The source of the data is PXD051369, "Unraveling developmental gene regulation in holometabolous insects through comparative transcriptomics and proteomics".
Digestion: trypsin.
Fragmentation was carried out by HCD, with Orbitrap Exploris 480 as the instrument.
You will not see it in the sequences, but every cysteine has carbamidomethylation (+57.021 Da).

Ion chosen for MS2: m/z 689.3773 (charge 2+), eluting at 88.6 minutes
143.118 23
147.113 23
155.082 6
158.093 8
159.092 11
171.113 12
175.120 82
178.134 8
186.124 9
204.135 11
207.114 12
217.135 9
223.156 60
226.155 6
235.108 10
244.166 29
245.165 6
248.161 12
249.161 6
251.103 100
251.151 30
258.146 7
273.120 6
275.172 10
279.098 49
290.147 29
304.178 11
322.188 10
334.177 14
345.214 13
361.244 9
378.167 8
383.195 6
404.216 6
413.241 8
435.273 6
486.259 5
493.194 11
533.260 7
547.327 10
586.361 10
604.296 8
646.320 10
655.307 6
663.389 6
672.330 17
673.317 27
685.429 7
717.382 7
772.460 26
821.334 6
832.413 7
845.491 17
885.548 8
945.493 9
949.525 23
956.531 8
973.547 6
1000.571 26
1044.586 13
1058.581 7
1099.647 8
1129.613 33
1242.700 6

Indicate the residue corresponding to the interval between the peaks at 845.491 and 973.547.
Measured gap 128.056 versus residue mass 128.059: a match to glutamine (Q).

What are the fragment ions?
143.118 -> a(2), 147.113 -> y(1), 159.092 -> imm. W, 171.113 -> b(2), 248.161 -> y(2), 334.177 -> b(3), 361.244 -> y(3), 547.327 -> y(4), 845.491 -> y(7), 956.531 -> y(8)-NH3, 973.547 -> y(8), 1044.586 -> y(9)

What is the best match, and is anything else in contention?
GLYAQGQLWLTK [probable]

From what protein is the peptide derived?
Signal peptidase complex catalytic subunit SEC11 (692977, Q2F5L1), residues 123 to 134.

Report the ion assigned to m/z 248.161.
Peak m/z 248.161 -> y(2): the last 2 residues (TK), charge 1+.

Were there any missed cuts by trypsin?
Zero missed sites.

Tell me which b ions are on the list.
b2 and b3.